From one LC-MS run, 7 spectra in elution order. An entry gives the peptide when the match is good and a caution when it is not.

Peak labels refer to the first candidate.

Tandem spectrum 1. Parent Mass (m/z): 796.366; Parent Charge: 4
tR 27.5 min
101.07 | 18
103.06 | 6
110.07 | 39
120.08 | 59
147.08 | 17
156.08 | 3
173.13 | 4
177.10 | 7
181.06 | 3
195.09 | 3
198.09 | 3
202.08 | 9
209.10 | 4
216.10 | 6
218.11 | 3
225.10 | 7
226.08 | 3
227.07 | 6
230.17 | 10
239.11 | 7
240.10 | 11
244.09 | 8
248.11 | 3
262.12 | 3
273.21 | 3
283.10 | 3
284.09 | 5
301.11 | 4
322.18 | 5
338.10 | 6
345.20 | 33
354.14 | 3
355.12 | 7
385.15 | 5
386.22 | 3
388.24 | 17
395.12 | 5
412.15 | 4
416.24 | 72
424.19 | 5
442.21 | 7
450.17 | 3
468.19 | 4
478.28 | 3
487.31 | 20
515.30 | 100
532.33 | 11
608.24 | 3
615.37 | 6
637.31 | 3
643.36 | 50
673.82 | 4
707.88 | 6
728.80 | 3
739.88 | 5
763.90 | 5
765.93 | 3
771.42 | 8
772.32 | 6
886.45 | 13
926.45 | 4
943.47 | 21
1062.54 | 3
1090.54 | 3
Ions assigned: {"101.07": "immonium Q", "110.07": "immonium H", "120.08": "immonium F", "147.08": "y_1+", "195.09": "int. HG", "198.09": "int. NT-H2O", "202.08": "int. NS", "209.10": "int. AH", "216.10": "int. NT", "218.11": "y_2+", "225.10": "int. HS", "230.17": "whole tag", "239.11": "int. HT", "244.09": "int. QD", "262.12": "int. FN", "301.11": "int. QDG", "345.20": "b_1+", "388.24": "a_2+", "416.24": "b_2+", "424.19": "y_4-H2O+", "442.21": "y_4+", "487.31": "a_3+", "515.30": "b_3+", "615.37": "a_4+", "643.36": "b_4+", "771.42": "b_5+", "772.32": "y_8+", "886.45": "b_6+", "926.45": "b_7-NH3+", "943.47": "b_7+", "1062.54": "a_8+", "1090.54": "b_8+"}
Plausible peptides: {"(tmt)-DAVQQDGFNSLNTAHTTENHGTGN(deam)HSAQ with an M+1 precursor": "highly likely, 85%", "something unlisted": "less likely, 15%"}

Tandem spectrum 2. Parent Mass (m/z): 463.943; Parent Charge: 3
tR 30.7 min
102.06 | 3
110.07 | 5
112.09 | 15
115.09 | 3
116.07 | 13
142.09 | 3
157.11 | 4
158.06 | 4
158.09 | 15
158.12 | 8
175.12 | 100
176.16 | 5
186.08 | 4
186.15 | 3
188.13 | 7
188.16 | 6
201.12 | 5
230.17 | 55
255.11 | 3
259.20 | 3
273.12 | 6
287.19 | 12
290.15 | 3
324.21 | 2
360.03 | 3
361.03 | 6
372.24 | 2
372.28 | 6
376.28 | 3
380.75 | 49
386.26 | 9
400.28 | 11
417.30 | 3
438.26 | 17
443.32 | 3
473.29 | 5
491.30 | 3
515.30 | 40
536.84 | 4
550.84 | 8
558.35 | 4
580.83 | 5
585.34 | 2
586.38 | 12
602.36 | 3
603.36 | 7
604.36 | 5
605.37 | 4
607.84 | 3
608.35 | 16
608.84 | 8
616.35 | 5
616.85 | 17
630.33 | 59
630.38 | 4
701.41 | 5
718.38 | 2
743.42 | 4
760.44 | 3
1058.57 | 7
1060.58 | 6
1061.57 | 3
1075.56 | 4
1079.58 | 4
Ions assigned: {"112.09": "immonium R-NH3", "157.11": "y_1-H2O+", "158.09": "y_1-NH3+", "175.12": "y_1+", "230.17": "whole tag", "259.20": "a_1+", "273.12": "y_2-NH3+", "287.19": "b_1+", "290.15": "y_2+", "324.21": "y_3++", "372.24": "y_4-NH3++", "372.28": "a_2+", "380.75": "y_4++", "400.28": "b_2+", "438.26": "y_5++", "473.29": "int. K(tmt)D", "515.30": "b_3+", "550.84": "b_6++", "586.38": "int. DIK(tmt)", "608.35": "b_7++", "630.33": "b_4+", "630.38": "y_3-NH3+", "701.41": "int. DDIK(tmt)", "743.42": "b_5+"}
Plausible peptides: {"(tmt)-GLDDIK(tmt)DR": "almost certain, 99%"}

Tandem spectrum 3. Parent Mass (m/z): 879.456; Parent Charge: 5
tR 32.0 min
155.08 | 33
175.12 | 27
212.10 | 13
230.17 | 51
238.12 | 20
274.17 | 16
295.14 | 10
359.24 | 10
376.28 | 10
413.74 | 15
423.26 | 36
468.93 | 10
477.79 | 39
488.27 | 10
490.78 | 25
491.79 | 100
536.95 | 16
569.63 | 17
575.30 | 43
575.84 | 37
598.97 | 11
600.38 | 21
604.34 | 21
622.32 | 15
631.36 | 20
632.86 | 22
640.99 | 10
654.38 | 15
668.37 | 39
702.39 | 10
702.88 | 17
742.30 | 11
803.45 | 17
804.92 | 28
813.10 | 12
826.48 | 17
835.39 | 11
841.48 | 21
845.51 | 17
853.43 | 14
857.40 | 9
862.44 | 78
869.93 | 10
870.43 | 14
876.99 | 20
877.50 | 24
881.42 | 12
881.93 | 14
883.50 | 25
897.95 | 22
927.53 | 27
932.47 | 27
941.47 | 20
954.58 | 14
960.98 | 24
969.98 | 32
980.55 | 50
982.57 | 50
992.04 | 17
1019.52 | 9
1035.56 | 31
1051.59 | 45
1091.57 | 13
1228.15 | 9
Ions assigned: {"155.08": "int. GP", "175.12": "y_1+", "212.10": "int. GPG", "230.17": "whole tag", "359.24": "y_3+", "413.74": "y_7++", "423.26": "b_3++", "490.78": "y_9++", "491.79": "b_4++", "536.95": "b_12+++", "575.30": "b_13+++", "575.84": "b_6++", "598.97": "b_14+++", "600.38": "y_5+", "604.34": "b_7++", "622.32": "int. PGPELQ", "631.36": "int. GK(tmt)TD", "632.86": "b_8++", "668.37": "b_9++", "702.88": "b_10-H2O++", "804.92": "b_12++", "826.48": "y_7+", "841.48": "y_14++", "845.51": "b_3+", "853.43": "b_13-H2O++", "862.44": "b_13++", "876.99": "y_15++", "877.50": "y_15++ iso1", "883.50": "y_8+", "897.95": "b_14++", "927.53": "y_16++", "932.47": "b_15-H2O++", "941.47": "b_15++", "954.58": "a_4+", "960.98": "b_16-H2O++", "969.98": "b_16++", "980.55": "y_9+", "982.57": "b_4+", "992.04": "y_17++", "1019.52": "y_29+++", "1035.56": "y_18++", "1051.59": "y_10+"}
Plausible peptides: {"(tmt)-EK(tmt)EHPAGGASGEDASGPGTQSETAGK(tmt)TDAPGPELQALR with an M+2 precursor": "almost certain, 98%"}

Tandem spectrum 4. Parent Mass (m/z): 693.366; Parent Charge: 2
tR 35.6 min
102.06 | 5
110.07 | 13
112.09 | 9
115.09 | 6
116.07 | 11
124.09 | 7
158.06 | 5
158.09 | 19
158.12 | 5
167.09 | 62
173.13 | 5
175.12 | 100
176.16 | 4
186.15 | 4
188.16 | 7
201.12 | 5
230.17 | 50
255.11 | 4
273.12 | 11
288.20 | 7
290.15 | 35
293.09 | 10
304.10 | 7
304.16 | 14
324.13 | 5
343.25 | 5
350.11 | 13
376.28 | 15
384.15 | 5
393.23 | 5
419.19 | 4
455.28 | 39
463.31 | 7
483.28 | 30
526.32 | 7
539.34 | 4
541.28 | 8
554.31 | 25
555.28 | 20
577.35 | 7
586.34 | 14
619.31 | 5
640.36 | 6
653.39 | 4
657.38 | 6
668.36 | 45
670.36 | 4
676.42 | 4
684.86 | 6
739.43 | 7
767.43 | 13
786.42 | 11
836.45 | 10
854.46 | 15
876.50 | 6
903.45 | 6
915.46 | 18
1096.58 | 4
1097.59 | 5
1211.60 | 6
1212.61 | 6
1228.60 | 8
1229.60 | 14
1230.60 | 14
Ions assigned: {"102.06": "immonium E", "112.09": "immonium R-NH3", "158.09": "y_1-NH3+", "173.13": "int. SI-CO", "175.12": "y_1+", "201.12": "int. SI", "230.17": "whole tag", "273.12": "y_2-NH3+", "290.15": "y_2+", "419.19": "y_3+", "455.28": "a_3+", "483.28": "b_3+", "526.32": "a_4+", "554.31": "b_4+", "619.31": "y_5+", "640.36": "a_5+", "668.36": "b_5+", "684.86": "prec-NH3++", "739.43": "a_6+", "767.43": "b_6+", "836.45": "b_7-H2O+", "854.46": "b_7+", "903.45": "y_8+", "1096.58": "b_9+", "1097.59": "b_9+ iso1", "1211.60": "b_10+", "1212.61": "b_10+ iso1"}
Plausible peptides: {"(tmt)-D(-h2o)GVANVSIEDR": "highly likely, 85%", "something unlisted": "less likely, 15%"}

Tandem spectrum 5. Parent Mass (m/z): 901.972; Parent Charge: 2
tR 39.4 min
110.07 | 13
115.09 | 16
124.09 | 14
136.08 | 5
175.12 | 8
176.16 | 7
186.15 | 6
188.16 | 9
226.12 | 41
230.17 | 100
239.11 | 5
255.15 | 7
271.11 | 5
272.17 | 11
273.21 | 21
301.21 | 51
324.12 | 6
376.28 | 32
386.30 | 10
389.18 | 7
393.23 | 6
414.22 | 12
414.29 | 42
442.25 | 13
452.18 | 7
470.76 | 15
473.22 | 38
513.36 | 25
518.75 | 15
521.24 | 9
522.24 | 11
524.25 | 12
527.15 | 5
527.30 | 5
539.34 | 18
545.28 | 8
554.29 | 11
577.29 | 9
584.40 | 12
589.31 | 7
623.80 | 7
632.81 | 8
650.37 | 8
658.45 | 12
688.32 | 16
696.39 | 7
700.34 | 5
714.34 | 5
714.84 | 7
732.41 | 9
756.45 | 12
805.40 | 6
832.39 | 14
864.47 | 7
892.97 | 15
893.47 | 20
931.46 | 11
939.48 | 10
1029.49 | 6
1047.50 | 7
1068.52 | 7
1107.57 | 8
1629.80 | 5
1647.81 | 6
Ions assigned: none
Plausible peptides: not identified

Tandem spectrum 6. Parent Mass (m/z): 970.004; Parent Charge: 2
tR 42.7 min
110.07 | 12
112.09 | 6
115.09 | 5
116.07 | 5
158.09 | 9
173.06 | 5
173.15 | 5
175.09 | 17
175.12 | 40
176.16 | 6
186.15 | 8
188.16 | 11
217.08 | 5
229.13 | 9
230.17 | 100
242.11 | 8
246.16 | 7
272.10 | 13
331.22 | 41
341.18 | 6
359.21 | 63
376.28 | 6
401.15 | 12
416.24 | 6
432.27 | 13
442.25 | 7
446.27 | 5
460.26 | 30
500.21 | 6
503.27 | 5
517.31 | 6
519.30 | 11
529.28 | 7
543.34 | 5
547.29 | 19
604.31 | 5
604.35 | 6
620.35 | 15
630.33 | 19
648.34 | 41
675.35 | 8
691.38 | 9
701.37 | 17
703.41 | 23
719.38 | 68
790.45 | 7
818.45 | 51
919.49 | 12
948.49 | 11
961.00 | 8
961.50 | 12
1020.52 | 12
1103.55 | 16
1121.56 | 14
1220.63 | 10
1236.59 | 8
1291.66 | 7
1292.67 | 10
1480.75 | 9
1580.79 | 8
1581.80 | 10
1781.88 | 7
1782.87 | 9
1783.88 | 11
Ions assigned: {"112.09": "immonium R-NH3", "158.09": "y_1-NH3+", "175.12": "y_1+", "217.08": "int. SE", "229.13": "y_2-NH3+", "230.17": "whole tag", "246.16": "y_2+", "331.22": "a_1+", "359.21": "b_1+", "432.27": "a_2+", "442.25": "b_2-H2O+", "446.27": "y_4+", "460.26": "b_2+", "517.31": "y_5+", "519.30": "a_3+", "529.28": "b_3-H2O+", "547.29": "b_3+", "604.35": "y_6+", "620.35": "a_4+", "630.33": "b_4-H2O+", "648.34": "b_4+", "691.38": "a_5+", "701.37": "b_5-H2O+", "703.41": "y_7+", "719.38": "b_5+", "790.45": "a_6+", "818.45": "b_6+", "919.49": "y_9+", "961.00": "prec-H2O++", "961.50": "prec-NH3++", "1020.52": "b_7+", "1103.55": "y_10-H2O+", "1121.56": "y_10+", "1220.63": "y_11+", "1236.59": "b_9+", "1291.66": "y_12+", "1292.67": "y_12+ iso1", "1580.79": "y_15+", "1581.80": "y_15+ iso1"}
Plausible peptides: {"(tmt)-ETSTAVW(ox)SEVSATVAR": "highly likely, 90%"}

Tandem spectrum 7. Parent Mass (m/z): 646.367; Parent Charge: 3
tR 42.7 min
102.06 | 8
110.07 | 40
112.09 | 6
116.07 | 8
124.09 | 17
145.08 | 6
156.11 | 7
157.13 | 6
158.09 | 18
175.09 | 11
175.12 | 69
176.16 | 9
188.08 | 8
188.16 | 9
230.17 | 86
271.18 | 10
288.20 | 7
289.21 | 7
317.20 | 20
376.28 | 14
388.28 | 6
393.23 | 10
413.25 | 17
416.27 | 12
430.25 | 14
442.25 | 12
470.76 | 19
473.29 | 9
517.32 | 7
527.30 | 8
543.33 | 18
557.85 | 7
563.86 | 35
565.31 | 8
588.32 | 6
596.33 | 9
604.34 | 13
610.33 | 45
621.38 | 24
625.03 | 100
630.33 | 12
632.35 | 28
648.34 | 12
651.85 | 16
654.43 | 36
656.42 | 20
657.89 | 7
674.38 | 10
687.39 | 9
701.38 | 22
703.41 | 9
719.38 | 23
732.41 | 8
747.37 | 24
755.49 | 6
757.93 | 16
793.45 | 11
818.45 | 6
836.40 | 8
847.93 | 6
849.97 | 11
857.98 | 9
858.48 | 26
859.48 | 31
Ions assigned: {"112.09": "immonium R-NH3", "158.09": "y_1-NH3+", "175.12": "y_1+", "230.17": "whole tag", "271.18": "y_2-NH3+", "288.20": "y_2+", "289.21": "a_1+", "317.20": "b_1+", "388.28": "a_2+", "416.27": "b_2+", "517.32": "b_3+", "588.32": "int. DDK(tmt)", "610.33": "b_7++", "625.03": "prec-CH4SO+++", "632.35": "b_4+", "654.43": "y_6-CH4SO+", "719.38": "a_5+", "747.37": "b_5+"}
Plausible peptides: {"(tmt)-SVTDDK(tmt)DM(ox)VLALR": "almost certain, 99%"}

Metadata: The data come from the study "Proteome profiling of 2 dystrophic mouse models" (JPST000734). Taxon: Mus musculus. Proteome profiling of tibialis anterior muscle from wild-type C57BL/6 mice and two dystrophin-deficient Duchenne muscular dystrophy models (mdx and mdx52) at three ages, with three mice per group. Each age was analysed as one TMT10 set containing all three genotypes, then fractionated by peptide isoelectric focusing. Muscle cryosections lysed in SDS, filter-aided digestion with trypsin, TMT10plex labelling, IPG-IEF pH 3.7-4.9 peptide fractionation; nanoLC C18 with DMSO/formic acid gradient, Q Exactive data-dependent top-5 HCD. Conditions of this sample: strain: C57BL/6 background; material: tibialis anterior muscle; health: mixed: healthy and Duchenne muscular dystrophy models; time: 16 weeks of age; multiplexed genotypes: wild type, mdx, mdx52 (3 mice each); fraction: IEF fraction 43. Cleaved with trypsin. The measurements used Q Exactive as the mass spectrometer and HCD for fragmentation.